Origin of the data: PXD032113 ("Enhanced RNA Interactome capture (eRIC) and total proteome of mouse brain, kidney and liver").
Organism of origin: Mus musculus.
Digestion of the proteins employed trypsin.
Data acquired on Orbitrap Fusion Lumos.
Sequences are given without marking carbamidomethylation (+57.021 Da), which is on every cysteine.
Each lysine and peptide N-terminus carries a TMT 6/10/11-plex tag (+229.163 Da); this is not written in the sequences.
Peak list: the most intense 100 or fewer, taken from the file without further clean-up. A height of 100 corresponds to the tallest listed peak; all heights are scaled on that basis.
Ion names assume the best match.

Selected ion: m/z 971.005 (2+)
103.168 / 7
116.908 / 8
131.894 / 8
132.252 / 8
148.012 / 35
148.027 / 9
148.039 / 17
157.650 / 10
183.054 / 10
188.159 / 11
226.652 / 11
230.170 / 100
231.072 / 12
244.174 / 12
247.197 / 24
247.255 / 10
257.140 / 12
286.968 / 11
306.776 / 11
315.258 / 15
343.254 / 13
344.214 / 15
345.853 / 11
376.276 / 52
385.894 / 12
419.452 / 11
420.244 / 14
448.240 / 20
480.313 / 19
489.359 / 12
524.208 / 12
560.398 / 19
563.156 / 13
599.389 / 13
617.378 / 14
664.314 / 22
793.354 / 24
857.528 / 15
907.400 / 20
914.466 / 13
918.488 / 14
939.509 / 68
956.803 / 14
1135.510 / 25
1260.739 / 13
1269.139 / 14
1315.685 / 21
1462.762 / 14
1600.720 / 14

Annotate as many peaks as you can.
376.276	y1
489.359	y2
560.398	y3
448.240	b1
664.314	b3
793.354	b4
907.400	b5
1135.510	b7
857.528	y6-CH4SO
420.244	a1
230.170	whole tag

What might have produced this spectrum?
W(diox)TDENIDM(ox)VALK (confidence 90%)

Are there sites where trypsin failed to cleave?
No missed cleavages.

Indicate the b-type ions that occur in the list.
b1, b3, b4, b5 and b7.

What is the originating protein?
Cytoplasmic dynein 1 heavy chain 1 (Dync1h1, Q9JHU4), residues 2843 to 2854.